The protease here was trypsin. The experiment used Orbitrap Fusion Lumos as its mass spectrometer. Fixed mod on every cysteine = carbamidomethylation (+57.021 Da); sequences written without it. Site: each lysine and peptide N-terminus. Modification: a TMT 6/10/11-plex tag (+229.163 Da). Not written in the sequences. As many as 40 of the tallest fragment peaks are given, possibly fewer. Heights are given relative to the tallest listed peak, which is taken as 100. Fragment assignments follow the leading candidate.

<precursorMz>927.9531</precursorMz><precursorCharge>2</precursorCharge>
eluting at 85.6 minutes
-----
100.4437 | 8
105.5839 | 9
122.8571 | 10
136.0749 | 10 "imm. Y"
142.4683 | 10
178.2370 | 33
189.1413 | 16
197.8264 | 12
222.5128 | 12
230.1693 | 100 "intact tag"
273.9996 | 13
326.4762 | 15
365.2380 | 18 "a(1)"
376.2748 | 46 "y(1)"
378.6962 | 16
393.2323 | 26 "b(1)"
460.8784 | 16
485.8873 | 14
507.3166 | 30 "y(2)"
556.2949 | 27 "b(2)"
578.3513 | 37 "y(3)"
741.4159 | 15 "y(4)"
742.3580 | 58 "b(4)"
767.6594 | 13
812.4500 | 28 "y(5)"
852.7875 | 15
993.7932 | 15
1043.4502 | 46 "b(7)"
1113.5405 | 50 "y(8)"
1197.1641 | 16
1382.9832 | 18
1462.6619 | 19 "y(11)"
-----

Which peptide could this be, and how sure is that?
1) YYADGEDAYAMK (prob. 99%)

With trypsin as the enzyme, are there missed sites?
No site was missed.

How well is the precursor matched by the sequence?
Since the calculated m/z is 927.9528, the error works out to +0.3 ppm.

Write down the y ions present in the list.
y1, y2, y3, y4, y5, y8 and y11.

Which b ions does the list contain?
b1, b2, b4 and b7.